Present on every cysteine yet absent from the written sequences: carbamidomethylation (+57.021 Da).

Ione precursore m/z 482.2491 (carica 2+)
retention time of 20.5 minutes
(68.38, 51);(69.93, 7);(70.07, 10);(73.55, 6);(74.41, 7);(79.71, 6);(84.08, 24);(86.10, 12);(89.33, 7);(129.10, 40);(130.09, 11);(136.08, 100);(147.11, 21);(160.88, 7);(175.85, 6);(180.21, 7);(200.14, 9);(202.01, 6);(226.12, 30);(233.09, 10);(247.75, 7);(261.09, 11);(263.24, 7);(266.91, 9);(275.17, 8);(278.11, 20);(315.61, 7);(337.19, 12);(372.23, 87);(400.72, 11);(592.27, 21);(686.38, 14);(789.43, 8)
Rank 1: YNAKDPQK
Confidence: 99%
Theoretical neutral mass: 962.4821 Da
Backbone bonds with an ion: 5 of 7
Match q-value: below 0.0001
Order not shown by the fragments: A3-D5
Fragment annotation:
147.11  y1 +K
275.17  y2 +Q
372.23  y3 +P
686.38  y6 +AKD
400.72  y7++ +N
278.11  b2 +YN
592.27  b5 +AKD
129.10  y1-H2O
130.09  y1-NH3
261.09  b2-NH3
200.14  AK internal
226.12  PQ internal
70.07  immonium P
84.08  immonium K-NH3
136.08  immonium Y

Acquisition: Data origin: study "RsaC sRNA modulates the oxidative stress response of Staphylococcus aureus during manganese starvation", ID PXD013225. Sample organism: Staphylococcus aureus. The sample: material: cytoplasmic proteins; method: label-free nanoLC-MS/MS. The enzyme used for digestion was trypsin.